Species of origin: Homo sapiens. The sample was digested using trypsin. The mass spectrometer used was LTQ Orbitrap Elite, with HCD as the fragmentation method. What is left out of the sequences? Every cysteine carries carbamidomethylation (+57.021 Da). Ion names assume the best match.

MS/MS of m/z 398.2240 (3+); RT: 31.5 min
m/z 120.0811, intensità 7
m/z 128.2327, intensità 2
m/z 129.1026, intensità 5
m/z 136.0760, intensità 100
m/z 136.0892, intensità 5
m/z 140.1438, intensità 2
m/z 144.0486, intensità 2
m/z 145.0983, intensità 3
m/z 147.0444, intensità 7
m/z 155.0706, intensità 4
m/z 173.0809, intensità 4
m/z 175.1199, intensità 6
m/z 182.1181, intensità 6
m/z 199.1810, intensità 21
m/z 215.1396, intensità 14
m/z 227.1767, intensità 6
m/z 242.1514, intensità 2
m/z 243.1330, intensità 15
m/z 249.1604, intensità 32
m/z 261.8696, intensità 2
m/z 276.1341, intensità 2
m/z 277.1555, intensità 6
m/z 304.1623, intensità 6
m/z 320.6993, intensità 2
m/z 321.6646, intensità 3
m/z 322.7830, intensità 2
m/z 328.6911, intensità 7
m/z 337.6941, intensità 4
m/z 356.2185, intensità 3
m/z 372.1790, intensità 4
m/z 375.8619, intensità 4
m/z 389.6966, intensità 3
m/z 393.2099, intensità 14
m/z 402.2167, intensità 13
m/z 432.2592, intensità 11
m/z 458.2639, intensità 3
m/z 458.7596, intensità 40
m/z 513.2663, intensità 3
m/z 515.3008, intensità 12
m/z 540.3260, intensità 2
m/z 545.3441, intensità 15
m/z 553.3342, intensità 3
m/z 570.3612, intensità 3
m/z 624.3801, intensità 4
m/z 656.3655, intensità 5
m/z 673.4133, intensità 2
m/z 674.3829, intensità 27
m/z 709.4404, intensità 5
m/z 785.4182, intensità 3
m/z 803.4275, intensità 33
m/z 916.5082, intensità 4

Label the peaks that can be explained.
175.1199  y1 +R
304.1623  y2 +E
432.2592  y3 +K
545.3441  y4 +L
674.3829  y5 +Q(deam)
337.6941  y5²⁺
803.4275  y6 +E
402.2167  y6²⁺
916.5082  y7 +L
458.7596  y7²⁺
515.3008  y8²⁺ +L
277.1555  b2 +YL
656.3655  y5-H2O
328.6911  y5-H2O²⁺
785.4182  y6-H2O
393.2099  y6-H2O²⁺
249.1604  a2
199.1810  int(LL-CO)
215.1396  int(LE-CO)
227.1767  int(LL)
243.1330  int(LE)
356.2185  int(LLE)
372.1790  int(LEQ(deam))
136.0760  Imm-Y

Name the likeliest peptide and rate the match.
YLLEQ(deam)LKER (secure)

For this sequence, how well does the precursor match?
With a calculated m/z of 398.2239, the error comes to +0.2 ppm.